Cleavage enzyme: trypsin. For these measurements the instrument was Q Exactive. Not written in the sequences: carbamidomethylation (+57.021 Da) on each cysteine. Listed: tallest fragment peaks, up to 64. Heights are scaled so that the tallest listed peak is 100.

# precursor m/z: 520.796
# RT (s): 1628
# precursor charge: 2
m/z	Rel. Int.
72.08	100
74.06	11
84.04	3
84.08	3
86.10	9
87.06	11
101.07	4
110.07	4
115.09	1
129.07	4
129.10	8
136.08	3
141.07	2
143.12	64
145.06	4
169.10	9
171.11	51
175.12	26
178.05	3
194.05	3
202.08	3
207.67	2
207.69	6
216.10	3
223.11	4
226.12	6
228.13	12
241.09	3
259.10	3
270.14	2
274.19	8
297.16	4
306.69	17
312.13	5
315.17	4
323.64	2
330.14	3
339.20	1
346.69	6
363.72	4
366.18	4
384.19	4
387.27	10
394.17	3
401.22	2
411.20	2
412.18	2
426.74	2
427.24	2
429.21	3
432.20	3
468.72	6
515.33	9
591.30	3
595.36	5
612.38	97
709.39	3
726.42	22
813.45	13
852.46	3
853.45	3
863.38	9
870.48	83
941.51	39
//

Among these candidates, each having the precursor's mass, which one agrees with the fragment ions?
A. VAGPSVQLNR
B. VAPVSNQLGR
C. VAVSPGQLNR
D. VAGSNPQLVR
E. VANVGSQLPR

D, VAGSNPQLVR.

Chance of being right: 99%
Marked peaks: 72.08 (immonium V), 612.38 (y5), 870.48 (y8), 143.12 (a2), 171.11 (b2), 941.51 (y9), 175.12 (y1), 726.42 (y6), 306.69 (y5^2+), 813.45 (y7), 228.13 (b3), 87.06 (immonium N), 387.27 (y3), 515.33 (y4), 86.10 (immonium L/I), 274.19 (y2), 226.12 (int. PQ), 595.36 (y5-17), 101.07 (immonium Q), 129.07 (int. AG), 315.17 (b4), 145.06 (int. GS), 297.16 (b4-18), 363.72 (y6^2+), 853.45 (y8-17), 259.10 (int. GSN), 202.08 (int. SN), 330.14 (int. AGSN), 216.10 (int. AGS), 709.39 (y6-17), 852.46 (y8-18), 429.21 (b5), 84.04 (immonium Q-17), 241.09 (int. GSN-18), 427.24 (y8-18^2+ M+1), 426.74 (y8-18^2+), 411.20 (b5-18), 412.18 (b5-17), 401.22 (a5), 339.20 (int. PQL)